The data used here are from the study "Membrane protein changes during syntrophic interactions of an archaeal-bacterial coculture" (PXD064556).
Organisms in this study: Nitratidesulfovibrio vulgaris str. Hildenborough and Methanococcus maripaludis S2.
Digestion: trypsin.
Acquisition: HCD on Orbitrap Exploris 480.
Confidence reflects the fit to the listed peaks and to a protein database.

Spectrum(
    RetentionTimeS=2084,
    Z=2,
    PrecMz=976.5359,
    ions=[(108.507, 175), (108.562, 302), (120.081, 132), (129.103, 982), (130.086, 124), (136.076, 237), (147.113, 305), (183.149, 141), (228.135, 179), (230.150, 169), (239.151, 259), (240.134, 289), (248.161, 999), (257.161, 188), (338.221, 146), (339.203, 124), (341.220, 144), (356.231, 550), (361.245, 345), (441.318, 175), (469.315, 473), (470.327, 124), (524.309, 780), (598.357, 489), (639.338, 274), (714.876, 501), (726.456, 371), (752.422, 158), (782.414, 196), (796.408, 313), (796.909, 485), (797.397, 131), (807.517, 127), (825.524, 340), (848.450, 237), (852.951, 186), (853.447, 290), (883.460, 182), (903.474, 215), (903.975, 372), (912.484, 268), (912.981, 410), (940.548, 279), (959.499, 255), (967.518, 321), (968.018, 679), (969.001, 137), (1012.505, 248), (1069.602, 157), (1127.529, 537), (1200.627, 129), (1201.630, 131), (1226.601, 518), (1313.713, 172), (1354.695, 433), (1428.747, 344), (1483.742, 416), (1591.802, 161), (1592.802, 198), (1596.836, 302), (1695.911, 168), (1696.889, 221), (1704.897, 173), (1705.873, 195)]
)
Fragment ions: 147.113 y1 +K, 248.161 y2 +T, 361.245 y3 +I, 524.309 y4 +Y, 639.338 y5 +D, 752.422 y6 +L, 883.460 y7 +M, 1012.505 y8 +E, 1127.529 y9 +D, 1226.601 y10 +V, 1354.695 y11 +K, 1483.742 y12 +E, 1596.836 y13 +I, 848.450 y14²⁺ +V, 912.484 y15²⁺ +Q, 257.161 b2 +KQ, 356.231 b3 +V, 469.315 b4 +I, 598.357 b5 +E, 726.456 b6 +K, 825.524 b7 +V, 940.548 b8 +D, 1069.602 b9 +E, 1200.627 b10 +M, 1313.713 b11 +L, 1428.747 b12 +D, 714.876 b12²⁺, 1591.802 b13 +Y, 796.408 b13²⁺, 1704.897 b14 +I, 852.951 b14²⁺, 903.474 b15²⁺ +T, 129.103 y1-H2O, 130.086 y1-NH3, 230.150 y2-H2O, 903.975 y15-NH3²⁺, 239.151 b2-H2O, 240.134 b2-NH3, 338.221 b3-H2O, 339.203 b3-NH3, 807.517 b7-H2O, 441.318 a4, 967.518 prec-H2O²⁺, 968.018 prec-NH3²⁺, 228.135 int. QV, 341.220 int. QVI, 136.076 immonium Y, 796.909 b13²⁺ isotope, 853.447 b14²⁺ isotope, 912.981 y15²⁺ isotope, 1201.630 b10 isotope, 1592.802 b13 isotope
Proposed sequence: KQVIEKVDEMLDYITK - 0.90
Mods: none; Monoisotopic mass: 1951.0336 Da; Mass error: +12.1 ppm; Bond coverage: 15 of 15; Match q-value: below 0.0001; Protein match: 2,3-bisphosphoglycerate-independent phosphoglycerate mutase (apgM, Q6LXB3); Protein positions: 311-326; Observed mass: 1951.057 Da